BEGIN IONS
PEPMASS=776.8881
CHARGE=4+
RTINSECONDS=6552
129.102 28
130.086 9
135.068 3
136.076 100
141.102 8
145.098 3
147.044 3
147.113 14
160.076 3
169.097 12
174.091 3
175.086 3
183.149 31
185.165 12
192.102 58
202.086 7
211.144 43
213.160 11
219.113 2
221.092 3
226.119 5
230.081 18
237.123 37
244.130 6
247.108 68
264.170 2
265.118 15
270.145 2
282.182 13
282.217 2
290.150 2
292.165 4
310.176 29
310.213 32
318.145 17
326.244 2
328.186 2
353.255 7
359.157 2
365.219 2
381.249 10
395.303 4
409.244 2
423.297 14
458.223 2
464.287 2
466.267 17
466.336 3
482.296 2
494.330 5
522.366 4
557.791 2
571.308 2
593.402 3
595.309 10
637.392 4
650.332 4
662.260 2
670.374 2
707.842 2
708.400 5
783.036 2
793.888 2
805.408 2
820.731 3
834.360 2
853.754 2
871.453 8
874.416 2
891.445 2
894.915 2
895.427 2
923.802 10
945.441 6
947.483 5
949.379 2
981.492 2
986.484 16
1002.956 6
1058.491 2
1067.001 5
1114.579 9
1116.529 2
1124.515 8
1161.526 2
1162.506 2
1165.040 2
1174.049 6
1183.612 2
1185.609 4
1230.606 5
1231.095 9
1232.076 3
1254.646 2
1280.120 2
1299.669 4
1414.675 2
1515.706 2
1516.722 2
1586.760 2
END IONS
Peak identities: y_1 +K 147.113 | y_2 +Y 310.176 | y_3 +V 409.244 | y_4 +G 466.267 | y_5 +E 595.309 | y_6 +I 708.400 | y_7 +Y 871.453 | y_8 +D 986.484 | y_9 +K 1114.579 | y_9++ 557.791 | y_10 +A 1185.609 | y_11 +N 1299.669 | y_11++ 650.332 | y_12 +D 1414.675 | y_12++ 707.842 | y_14 +AT 1586.760 | y_14++ 793.888 | y_16++ +SD 894.915 | y_17++ +T 945.441 | y_18++ +D 1002.956 | y_19++ +K 1067.001 | y_20++ +D 1124.515 | y_21++ +V 1174.049 | y_21+++ 783.036 | y_22+++ +L 820.731 | y_23++ +V 1280.120 | y_23+++ 853.754 | y_24+++ +L 891.445 | y_25+++ +P 923.802 | y_26+++ +A 947.483 | b_2 +YT 265.118 | y_1-H2O 129.102 | y_1-NH3 130.086 | y_2-H2O 292.165 | y_19-NH3++ 1058.491 | y_21-H2O++ 1165.040 | b_2-H2O 247.108 | b_3-H2O 318.145 | a_2 237.123 | internal AP-CO 141.102 | internal AP 169.097 | internal PL-CO 183.149 | internal LV-CO 185.165 | internal PL 211.144 | internal LV 213.160 | internal DK 244.130 | internal TAP 270.145 | internal APL 282.182 | internal PLV 310.213 | internal LVL 326.244 | internal LVD 328.186 | internal DKD 359.157 | internal APLV 381.249 | internal PLVL 423.297 | internal VDKD 458.223 | internal PLVLV 522.366 | internal PLVLVD 637.392 | imm(Y) 136.076
Best hit: YTAPLVLVDKDTSDATDNAKDYIEGVYK
Assignment confidence: secure, 99%
Intensity explained: 78%
Backbone bonds with an ion: 24 of 27
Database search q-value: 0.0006

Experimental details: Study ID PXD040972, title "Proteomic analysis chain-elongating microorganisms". The peptides come from proteins digested with trypsin. The measurements used Q Exactive as the mass spectrometer and HCD for fragmentation.